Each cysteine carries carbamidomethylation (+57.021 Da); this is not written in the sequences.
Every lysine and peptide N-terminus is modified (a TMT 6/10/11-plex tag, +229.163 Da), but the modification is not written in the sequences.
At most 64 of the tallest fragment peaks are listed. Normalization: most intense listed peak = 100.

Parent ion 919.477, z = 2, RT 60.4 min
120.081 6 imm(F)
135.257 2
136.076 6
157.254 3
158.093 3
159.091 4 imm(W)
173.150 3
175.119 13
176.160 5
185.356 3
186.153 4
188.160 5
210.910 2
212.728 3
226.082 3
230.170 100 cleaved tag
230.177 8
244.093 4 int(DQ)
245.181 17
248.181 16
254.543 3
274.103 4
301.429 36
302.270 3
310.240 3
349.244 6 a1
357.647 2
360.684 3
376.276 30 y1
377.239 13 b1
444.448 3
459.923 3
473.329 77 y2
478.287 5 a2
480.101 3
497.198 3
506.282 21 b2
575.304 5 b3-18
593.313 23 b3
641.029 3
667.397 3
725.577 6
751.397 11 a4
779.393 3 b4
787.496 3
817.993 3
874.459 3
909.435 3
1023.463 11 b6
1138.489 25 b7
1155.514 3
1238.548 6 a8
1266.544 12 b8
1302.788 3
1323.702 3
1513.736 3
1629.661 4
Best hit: FESWEDDQVPK
How sure: very strong, 99%
Calculated monoisotopic mass: 1836.9300 Da | Intensity explained: 64% | Backbone bonds with an ion: 9 of 10 | From protein: Lipopolysaccharide-responsive and beige-like anchor protein (Lrba, Q9ESE1) | Residues: 2281-2291 | Observed mass: 1836.939 Da

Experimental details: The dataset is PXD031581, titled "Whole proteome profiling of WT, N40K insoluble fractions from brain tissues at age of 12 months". In terms of species, the sample is from Mus musculus. Recorded for this sample: run type: fraction series; material: hippocampus; time: 12 months of age; extract: RIPA-insoluble fraction (8 M urea, 2% SDS); tmt mix: wild type and N40K transgenic; fraction: 33. Digest: trypsin. Fragment spectra were generated by HCD and measured on Q Exactive HF.